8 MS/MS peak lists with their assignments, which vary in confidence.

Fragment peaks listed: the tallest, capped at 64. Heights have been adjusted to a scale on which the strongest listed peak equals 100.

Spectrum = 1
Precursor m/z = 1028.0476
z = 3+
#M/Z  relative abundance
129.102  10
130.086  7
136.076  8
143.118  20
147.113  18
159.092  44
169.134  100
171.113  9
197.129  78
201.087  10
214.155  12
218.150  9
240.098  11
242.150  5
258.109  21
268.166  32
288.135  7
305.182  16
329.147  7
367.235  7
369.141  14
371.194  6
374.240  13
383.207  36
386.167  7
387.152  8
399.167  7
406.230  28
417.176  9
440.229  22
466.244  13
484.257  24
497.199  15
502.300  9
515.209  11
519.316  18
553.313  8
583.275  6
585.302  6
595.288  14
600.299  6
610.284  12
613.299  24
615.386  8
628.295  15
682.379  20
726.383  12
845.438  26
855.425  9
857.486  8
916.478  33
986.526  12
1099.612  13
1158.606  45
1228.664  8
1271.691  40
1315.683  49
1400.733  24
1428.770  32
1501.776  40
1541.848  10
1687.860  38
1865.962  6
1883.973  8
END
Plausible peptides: unknown

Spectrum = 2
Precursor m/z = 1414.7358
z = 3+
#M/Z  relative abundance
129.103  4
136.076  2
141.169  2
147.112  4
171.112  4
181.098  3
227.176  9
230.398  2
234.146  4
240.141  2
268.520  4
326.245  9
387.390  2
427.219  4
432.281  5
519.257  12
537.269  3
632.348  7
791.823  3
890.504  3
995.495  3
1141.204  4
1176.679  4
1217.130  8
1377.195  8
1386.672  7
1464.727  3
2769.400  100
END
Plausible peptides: unknown

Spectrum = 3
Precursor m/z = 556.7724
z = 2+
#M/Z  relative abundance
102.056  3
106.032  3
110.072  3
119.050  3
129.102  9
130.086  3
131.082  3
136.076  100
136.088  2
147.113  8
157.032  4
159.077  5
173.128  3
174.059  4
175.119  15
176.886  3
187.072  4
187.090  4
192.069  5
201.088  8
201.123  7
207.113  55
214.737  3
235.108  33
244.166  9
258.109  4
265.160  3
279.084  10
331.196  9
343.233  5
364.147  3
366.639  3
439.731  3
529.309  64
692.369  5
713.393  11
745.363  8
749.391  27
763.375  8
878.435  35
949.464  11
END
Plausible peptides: unidentified

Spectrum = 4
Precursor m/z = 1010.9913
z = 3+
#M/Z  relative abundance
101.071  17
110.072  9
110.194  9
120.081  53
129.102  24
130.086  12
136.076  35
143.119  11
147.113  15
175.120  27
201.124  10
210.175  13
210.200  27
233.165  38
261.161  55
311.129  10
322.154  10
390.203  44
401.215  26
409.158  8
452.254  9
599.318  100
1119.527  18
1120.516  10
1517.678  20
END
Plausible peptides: no reliable match

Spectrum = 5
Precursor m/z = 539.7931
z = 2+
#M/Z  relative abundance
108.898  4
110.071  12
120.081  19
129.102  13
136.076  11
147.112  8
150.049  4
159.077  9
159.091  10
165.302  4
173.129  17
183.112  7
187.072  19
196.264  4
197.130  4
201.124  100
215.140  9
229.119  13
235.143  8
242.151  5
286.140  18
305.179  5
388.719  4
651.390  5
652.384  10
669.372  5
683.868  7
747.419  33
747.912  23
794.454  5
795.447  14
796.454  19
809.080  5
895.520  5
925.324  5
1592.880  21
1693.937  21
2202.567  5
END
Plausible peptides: not identified

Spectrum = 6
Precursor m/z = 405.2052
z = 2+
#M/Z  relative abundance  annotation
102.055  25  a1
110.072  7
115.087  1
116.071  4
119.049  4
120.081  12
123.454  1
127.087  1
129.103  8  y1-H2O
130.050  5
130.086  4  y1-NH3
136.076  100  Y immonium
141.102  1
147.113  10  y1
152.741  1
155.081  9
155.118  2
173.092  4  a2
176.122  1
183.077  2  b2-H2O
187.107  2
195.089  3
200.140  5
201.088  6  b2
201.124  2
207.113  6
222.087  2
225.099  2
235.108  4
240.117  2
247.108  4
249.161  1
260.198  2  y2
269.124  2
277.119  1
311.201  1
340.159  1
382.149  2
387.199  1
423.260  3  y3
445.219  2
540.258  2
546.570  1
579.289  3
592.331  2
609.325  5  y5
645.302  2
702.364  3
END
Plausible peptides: {"EAADYLK": "uncertain, 45%"}

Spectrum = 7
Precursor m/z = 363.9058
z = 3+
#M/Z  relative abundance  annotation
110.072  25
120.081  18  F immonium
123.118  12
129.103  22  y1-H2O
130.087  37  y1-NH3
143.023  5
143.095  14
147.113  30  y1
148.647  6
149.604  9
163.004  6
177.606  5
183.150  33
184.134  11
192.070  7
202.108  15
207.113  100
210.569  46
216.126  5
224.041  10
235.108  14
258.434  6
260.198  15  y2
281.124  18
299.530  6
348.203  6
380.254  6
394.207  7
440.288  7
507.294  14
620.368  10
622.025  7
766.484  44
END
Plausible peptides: {"KLTLQFVLK": "uncertain, 50%"}

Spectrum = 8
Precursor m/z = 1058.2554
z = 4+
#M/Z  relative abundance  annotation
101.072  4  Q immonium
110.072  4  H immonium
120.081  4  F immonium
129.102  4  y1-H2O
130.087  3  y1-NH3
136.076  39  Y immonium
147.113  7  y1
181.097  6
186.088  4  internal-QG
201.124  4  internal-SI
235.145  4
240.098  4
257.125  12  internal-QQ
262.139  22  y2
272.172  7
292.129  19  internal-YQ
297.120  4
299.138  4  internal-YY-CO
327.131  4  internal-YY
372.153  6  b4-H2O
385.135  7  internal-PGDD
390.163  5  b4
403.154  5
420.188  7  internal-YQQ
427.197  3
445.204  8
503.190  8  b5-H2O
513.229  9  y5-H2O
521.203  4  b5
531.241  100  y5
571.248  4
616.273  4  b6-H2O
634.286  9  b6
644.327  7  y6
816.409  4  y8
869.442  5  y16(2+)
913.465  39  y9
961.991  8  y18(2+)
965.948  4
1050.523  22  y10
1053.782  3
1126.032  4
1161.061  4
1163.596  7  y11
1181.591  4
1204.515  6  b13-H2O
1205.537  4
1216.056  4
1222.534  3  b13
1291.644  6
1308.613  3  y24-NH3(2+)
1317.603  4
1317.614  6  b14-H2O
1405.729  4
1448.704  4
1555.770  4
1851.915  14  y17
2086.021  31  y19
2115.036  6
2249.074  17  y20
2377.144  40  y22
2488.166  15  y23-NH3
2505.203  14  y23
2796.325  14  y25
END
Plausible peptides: {"STNSMINTGSAASIVYQQGAYYANGEFIQIHPTAIPGDDK": "secure, 99%"}
Modified residues: none; Molecular formula: C185H281N49O63S; Theoretical neutral mass: 4229.0012 Da; Error: -2.0 ppm; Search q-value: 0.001; From protein: Succinate dehydrogenase flavoprotein subunit (sdhA, P08065)

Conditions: Source species: Bacillus subtilis subsp. subtilis str. 168. Enzyme: trypsin. Mass spectrometer used: Q Exactive.